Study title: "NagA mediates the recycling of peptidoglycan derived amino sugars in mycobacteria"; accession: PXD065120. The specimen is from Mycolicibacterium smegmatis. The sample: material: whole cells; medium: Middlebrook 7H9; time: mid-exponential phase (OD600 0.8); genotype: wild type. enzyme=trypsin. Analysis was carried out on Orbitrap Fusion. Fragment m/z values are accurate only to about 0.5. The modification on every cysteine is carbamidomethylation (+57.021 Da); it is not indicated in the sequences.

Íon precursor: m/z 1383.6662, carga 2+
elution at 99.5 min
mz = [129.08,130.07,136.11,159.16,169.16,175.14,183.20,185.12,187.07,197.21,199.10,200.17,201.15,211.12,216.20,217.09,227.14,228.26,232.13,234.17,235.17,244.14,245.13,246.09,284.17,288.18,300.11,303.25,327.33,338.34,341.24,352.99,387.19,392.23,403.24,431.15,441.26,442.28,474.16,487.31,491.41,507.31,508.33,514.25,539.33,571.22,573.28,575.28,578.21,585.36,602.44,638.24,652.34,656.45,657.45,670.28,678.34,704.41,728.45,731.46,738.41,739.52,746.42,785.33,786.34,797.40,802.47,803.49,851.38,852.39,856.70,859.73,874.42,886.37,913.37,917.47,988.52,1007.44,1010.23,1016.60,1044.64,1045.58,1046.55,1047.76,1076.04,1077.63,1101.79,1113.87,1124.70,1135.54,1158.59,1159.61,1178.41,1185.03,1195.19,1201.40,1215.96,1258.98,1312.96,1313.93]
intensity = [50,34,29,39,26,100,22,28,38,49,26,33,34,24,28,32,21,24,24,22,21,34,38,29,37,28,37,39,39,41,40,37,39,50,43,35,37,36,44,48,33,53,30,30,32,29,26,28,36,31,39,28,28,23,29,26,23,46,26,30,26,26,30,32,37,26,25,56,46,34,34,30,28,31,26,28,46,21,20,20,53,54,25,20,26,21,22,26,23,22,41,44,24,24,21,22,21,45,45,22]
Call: ACEDNPDYLIETSTLTGAQTVALGAR
Confidence in the match: highly likely, 90%
Modifications: only the fixed ones
Chemical formula: C116H188N32O44S
Theoretical neutral mass: 2765.3178 Da
Precursor mass error: +0.0 ppm
Explained intensity: 12%
Backbone bonds with an ion: 5 of 25
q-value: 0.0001
Protein match: Probable cytosol aminopeptidase (pepA, A0R069)
Organism: Mycolicibacterium smegmatis
Order taken from the database: A1-C2, E3-L15, T16-V21, A22-L23, G24-A25
Assignments: 136.11 = imm(Y), 175.14 = y1, 228.26 = y2-H2O, 232.13 = b2, 303.25 = y3, 487.31 = y5, 573.28 = b5-NH3, 670.28 = b6-NH3, 785.33 = b7-NH3, 1044.64 = y11